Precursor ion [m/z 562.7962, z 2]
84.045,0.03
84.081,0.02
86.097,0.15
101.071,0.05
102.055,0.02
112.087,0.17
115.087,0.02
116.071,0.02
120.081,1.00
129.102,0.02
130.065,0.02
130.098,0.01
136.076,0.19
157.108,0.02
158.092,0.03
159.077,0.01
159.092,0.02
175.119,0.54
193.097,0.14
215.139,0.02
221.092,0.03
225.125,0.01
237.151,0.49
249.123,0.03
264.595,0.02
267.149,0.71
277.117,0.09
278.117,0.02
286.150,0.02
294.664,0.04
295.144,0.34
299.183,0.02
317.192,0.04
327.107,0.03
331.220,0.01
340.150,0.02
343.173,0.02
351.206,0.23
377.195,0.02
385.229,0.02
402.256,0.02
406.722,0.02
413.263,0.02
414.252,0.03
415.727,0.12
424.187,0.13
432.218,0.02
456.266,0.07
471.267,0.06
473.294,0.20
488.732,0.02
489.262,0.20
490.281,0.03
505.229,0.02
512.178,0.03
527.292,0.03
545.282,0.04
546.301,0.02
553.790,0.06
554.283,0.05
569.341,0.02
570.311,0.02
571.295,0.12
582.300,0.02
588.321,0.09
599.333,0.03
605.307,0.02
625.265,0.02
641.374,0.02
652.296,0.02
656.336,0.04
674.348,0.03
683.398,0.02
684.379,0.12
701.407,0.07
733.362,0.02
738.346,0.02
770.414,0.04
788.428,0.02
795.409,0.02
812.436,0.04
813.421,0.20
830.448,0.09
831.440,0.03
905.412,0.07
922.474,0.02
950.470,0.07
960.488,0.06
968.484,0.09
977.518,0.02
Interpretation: FFELDAARR, probability 99%
Elemental formula: C51H77N15O14
Error: +0.4 ppm
Matched intensity: 79%
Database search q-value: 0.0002
Organism: Caulobacter vibrioides
Measured neutral mass: 1123.578 Da
Cleavage: one end was not made by the enzyme
Stretches of unproven order: none
Fragment annotation: 120.08: F immonium | 267.15: a2 | 175.12: y1 | 237.15: y4(2+) | 295.14: b2 | 351.21: y6(2+) | 813.42: y7-NH3 | 489.26: y8(2+) | 473.29: y4 | 112.09: R-NH3 immonium | 86.10: L/I immonium | 424.19: b3 | 684.38: y6-NH3 | 415.73: y7(2+) | 571.30: y5-NH3 | 830.45: y7 | 277.12: int FE | 588.32: y5 | 456.27: y4-NH3 | 950.47: b8 | 701.41: y6 | 553.79: p-H2O(2+) | 960.49: y8-NH3 | 554.28: p-NH3(2+) | 294.66: y5(2+) | 812.44: y7-H2O | 249.12: int FE-CO | 84.05: E-H2O immonium | 158.09: y1-NH3 | 385.23: y3-NH3 | 157.11: y1-H2O | 102.06: E immonium | 402.26: y3 | 683.40: y6-H2O | 652.30: b5 | 406.72: y7-H2O(2+) | 286.15: y5-NH3(2+) | 977.52: y8 | 922.47: a8 | 505.23: int FELD | 299.18: int AAR | 570.31: y5-H2O | 331.22: y2

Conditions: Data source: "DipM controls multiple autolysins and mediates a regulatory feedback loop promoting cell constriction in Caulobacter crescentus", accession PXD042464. The sample was obtained from Caulobacter vibrioides. Formaldehyde-crosslinked cells grown in M2G with xylose were lysed (French press, Triton X-100), anti-FLAG magnetic bead pull-down, on-bead trypsin digestion, C18 cleanup, LC-MS/MS on Q Exactive Plus. Sample conditions: strain: NA1000 derivative; material: cells; extract: anti-FLAG co-immunoprecipitation after formaldehyde crosslinking. Protease: trypsin. The fragmentation method was HCD, and the measurements were made on Q Exactive Plus.